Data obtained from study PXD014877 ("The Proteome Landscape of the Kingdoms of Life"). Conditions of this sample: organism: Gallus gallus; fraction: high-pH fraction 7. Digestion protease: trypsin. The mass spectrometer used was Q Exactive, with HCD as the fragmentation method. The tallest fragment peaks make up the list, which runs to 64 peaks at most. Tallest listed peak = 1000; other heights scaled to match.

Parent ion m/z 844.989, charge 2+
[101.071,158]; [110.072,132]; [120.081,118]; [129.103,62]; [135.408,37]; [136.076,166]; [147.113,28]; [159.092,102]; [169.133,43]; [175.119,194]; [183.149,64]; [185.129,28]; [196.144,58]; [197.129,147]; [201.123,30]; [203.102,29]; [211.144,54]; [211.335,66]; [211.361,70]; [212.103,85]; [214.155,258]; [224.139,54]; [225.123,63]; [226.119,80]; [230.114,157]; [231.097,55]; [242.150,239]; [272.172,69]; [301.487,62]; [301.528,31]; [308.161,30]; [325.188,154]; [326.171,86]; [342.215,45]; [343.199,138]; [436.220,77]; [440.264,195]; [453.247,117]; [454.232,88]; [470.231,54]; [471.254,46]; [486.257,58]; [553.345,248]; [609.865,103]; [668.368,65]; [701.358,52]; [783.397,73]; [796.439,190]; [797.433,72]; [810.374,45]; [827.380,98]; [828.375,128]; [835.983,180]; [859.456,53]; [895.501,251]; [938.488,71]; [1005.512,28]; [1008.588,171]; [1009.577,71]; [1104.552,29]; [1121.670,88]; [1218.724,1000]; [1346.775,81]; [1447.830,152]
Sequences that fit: {"QLTQPLLVQDLPAPR": 0.99}
Modified residues: none; Molecular formula: C76H129N21O22; Bond coverage: 13 of 14; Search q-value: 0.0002; Protein: Enoyl reductase (ER) domain-containing protein (LOC424430, A0A8V0YAM4); Cleavage: one end was not made by the enzyme; Residues whose order the peaks leave open: Q1-L2
Annotated peaks:
[101.071,158] = a1; [110.072,132] = n/a; [120.081,118] = n/a; [129.103,62] = n/a; [135.408,37] = n/a; [136.076,166] = n/a; [147.113,28] = n/a; [159.092,102] = n/a; [169.133,43] = n/a; [175.119,194] = y1; [183.149,64] = internal PL-CO; [185.129,28] = n/a; [196.144,58] = n/a; [197.129,147] = n/a; [201.123,30] = n/a; [203.102,29] = n/a; [211.144,54] = internal PL; [211.335,66] = n/a; [211.361,70] = n/a; [212.103,85] = internal TQ-H2O; [214.155,258] = a2; [224.139,54] = b2-H2O; [225.123,63] = b2-NH3; [226.119,80] = internal QP; [230.114,157] = internal TQ; [231.097,55] = n/a; [242.150,239] = b2; [272.172,69] = y2; [301.487,62] = n/a; [301.528,31] = n/a; [308.161,30] = n/a; [325.188,154] = b3-H2O; [326.171,86] = b3-NH3; [342.215,45] = n/a; [343.199,138] = b3; [436.220,77] = n/a; [440.264,195] = y4; [453.247,117] = b4-H2O; [454.232,88] = b4-NH3; [470.231,54] = n/a; [471.254,46] = b4; [486.257,58] = n/a; [553.345,248] = y5; [609.865,103] = y11^2; [668.368,65] = y6; [701.358,52] = n/a; [783.397,73] = n/a; [796.439,190] = y7; [797.433,72] = n/a; [810.374,45] = n/a; [827.380,98] = n/a; [828.375,128] = n/a; [835.983,180] = p-H2O^2; [859.456,53] = n/a; [895.501,251] = y8; [938.488,71] = n/a; [1005.512,28] = n/a; [1008.588,171] = y9; [1009.577,71] = n/a; [1104.552,29] = n/a; [1121.670,88] = y10; [1218.724,1000] = y11; [1346.775,81] = b12; [1447.830,152] = y13